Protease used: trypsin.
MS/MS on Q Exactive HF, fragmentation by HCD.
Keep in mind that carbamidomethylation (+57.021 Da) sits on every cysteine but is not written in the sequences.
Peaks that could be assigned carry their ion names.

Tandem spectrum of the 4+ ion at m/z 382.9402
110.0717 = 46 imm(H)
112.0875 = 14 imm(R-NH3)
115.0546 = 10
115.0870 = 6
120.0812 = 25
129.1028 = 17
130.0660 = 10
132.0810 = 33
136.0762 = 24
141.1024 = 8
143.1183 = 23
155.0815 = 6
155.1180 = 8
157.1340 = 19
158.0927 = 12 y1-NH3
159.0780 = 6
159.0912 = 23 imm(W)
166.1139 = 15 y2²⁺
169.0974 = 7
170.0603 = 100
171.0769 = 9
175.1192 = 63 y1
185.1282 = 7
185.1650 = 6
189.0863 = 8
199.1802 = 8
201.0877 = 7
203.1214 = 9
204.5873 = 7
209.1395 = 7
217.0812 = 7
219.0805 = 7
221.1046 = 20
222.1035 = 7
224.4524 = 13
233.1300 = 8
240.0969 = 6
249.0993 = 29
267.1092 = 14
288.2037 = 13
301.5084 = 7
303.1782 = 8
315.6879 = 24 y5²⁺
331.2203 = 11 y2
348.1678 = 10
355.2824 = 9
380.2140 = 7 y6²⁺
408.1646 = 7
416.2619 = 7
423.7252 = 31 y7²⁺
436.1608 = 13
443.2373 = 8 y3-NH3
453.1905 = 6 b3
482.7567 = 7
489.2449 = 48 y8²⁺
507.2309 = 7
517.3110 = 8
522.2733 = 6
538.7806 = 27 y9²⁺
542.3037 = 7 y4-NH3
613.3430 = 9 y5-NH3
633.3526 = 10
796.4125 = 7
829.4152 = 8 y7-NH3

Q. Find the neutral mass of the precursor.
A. In daltons, 1527.732, from (m/z − 1.00728) × 4.

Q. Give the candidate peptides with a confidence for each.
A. WEHVMSEAVERR (confidence 0.99)

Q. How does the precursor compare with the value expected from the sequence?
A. The m/z should be 382.9386 in theory, so the error is +4.2 ppm.

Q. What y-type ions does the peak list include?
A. y1, y2, y5, y6, y7, y8 and y9.